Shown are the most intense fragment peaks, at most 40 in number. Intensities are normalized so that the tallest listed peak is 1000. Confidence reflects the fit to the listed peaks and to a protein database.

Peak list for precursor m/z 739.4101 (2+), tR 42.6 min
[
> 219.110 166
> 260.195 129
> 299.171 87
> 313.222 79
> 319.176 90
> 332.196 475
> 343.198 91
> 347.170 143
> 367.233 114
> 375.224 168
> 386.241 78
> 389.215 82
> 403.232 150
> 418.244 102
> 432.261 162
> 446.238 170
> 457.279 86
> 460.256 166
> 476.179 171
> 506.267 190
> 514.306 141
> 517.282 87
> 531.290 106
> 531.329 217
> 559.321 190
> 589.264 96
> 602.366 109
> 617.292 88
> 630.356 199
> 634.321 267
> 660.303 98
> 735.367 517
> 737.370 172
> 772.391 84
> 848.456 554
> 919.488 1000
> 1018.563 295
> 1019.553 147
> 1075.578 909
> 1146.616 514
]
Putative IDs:
* AFIAGVALTQMDLK: 99%
PTMs: none
Monoisotopic mass: 1476.8010 Da
Error: +3.1 ppm
Share of listed intensity explained: 79%
Backbone bonds with an ion: 11 of 13
Protein: non-specific protein-tyrosine kinase (CCNA_00163, A0A0H3C4L4)
Protein positions: 703-716
Peak labels: [(919.488, "y(8)"), (1075.578, "y(10)"), (848.456, "y(7)"), (735.367, "y(6)"), (1146.616, "y(11)"), (332.196, "b(3)"), (1018.563, "y(9)"), (634.321, "y(5)"), (531.329, "a(6)"), (630.356, "b(7)"), (506.267, "y(4)"), (559.321, "b(6)"), (476.179, "TQMD internal"), (375.224, "y(3)"), (460.256, "b(5)"), (219.110, "b(2)"), (432.261, "a(5)"), (403.232, "b(4)"), (260.195, "y(2)"), (602.366, "a(7)"), (343.198, "LTQ internal"), (617.292, "y(5)-NH3"), (299.171, "AGVA internal"), (389.215, "FIAG internal")]

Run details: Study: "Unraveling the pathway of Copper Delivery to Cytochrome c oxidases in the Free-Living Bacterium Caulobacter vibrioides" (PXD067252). organism=Caulobacter vibrioides NA1000. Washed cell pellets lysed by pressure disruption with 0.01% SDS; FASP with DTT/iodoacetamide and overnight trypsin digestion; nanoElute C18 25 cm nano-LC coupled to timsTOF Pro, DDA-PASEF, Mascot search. Sample conditions: strain: NA1000; material: whole cells. The protease used was trypsin. The measurements were made on timsTOF Pro.